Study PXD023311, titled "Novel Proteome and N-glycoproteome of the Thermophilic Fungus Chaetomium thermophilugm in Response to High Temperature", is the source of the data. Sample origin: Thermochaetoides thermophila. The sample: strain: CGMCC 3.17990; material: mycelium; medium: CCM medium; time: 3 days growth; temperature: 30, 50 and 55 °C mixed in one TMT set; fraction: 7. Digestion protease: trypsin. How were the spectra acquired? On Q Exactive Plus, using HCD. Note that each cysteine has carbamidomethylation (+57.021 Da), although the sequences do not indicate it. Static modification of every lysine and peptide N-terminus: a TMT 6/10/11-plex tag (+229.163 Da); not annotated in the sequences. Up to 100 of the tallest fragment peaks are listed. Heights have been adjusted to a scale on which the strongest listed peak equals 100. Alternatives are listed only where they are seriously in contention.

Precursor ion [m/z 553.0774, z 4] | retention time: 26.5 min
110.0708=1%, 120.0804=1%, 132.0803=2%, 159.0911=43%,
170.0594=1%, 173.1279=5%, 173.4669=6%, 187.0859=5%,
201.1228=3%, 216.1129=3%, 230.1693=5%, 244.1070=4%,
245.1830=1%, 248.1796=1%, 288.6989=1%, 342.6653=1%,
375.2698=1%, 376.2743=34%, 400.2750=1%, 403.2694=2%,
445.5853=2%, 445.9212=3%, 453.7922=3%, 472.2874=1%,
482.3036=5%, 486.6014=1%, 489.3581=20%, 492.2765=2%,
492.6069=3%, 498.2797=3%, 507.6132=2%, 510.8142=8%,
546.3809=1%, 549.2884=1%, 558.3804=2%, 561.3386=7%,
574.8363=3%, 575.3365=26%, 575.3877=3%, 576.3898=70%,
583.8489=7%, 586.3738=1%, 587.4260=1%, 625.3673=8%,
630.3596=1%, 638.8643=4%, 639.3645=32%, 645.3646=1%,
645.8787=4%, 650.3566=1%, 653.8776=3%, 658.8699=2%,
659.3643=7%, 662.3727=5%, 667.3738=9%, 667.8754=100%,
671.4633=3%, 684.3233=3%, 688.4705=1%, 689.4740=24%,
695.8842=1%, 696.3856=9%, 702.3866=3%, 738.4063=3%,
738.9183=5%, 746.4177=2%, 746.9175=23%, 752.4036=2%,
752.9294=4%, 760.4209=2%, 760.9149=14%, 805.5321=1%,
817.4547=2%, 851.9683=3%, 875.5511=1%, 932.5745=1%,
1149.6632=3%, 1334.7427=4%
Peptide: KAFTGGEQGWLSLK
P(correct): 99%
PTMs: only the fixed ones
Theoretical neutral mass: 2208.2875 Da
Explained intensity: 74%
Backbone bonds with an ion: 12 of 13
Source protein: NADH-cytochrome b5 reductase (CTHT_0060350, G0SF05)
Precursor neutral mass: 2208.280 Da
Order not shown by the fragments: A2-F3
Peak assignments:
- b9++, 667.8754
- y3, 576.3898
- imm(W), 159.0911
- y1, 376.2743
- b8++, 639.3645
- b7++, 575.3365
- y4, 689.4740
- y2, 489.3581
- b10++, 760.9149
- b6++, 510.8142
- b9-NH3++, 659.3643
- int LS-CO, 173.1279
- whole tag, 230.1693
- b5++, 482.3036
- int GW, 244.1070
- b9, 1334.7427
- b12-H2O++, 851.9683
- int LS, 201.1228
- y4-H2O, 671.4633
- b7, 1149.6632
- int GW-CO, 216.1129
- b4++, 453.7922
- b9-H2O++, 658.8699
- y3-H2O, 558.3804
- b3++, 403.2694
- b11++, 817.4547
- b10-NH3++, 752.4036
- imm(F), 120.0804
- y5, 875.5511
- b3, 805.5321
- y2++, 245.1830
- b8-H2O++, 630.3596
- b1, 587.4260
- y6, 932.5745
- y3++, 288.6989